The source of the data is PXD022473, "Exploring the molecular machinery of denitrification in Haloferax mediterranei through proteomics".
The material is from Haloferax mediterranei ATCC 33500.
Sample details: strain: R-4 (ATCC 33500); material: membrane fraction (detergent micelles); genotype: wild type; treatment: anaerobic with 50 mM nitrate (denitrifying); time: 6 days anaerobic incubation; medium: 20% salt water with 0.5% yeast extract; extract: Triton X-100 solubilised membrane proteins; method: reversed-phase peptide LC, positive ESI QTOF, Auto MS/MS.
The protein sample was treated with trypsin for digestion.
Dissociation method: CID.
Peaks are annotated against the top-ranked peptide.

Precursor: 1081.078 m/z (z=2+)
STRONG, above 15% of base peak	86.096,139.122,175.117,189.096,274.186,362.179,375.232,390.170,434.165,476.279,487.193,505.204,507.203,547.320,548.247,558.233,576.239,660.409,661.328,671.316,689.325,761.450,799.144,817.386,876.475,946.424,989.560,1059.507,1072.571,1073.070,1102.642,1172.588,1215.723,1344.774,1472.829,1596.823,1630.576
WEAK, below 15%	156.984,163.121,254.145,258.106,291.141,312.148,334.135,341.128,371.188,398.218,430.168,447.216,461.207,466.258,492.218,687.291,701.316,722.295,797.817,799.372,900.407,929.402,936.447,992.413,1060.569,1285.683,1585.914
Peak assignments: y1+ 175.117, y2+ 274.186, y3+ 375.232, y4+ 476.279, y5+ 547.320, y6+ 660.409, y7+ 761.450, y8+ 876.475, y9+ 989.560, y10+ 1102.642, y11+ 1215.723, y12+ 1344.774, y13+ 1472.829, y14+ 1585.914, b5+ 390.170, b6+ 505.204, b7+ 576.239, b8+ 689.325, b9+ 817.386, b10+ 946.424, b11+ 1059.507, b12+ 1172.588, b13+ 1285.683, b6-H2O+ 487.193, b7-H2O+ 558.233, b8-H2O+ 671.316, b9-H2O+ 799.372, b10-NH3+ 929.402, b16-H2O+ 1596.823, a5+ 362.179, a7+ 548.247, a8+ 661.328, p-NH3++ 1072.571, internal QE 258.106, immonium L/I 86.096, p-NH3++ isotope 1073.070
Sequence: AGGGFDAIQELIIDTIATTVR (0.99)
Matched intensity: 78%
Cleavages seen: 16 of 20
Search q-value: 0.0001
From protein: Na+/H+ antiporter (nhaC1, I3R4L8)
Protein positions: 362-382
Neutral mass: 2160.141 Da
Order not fixed by the main ion series: A1-F5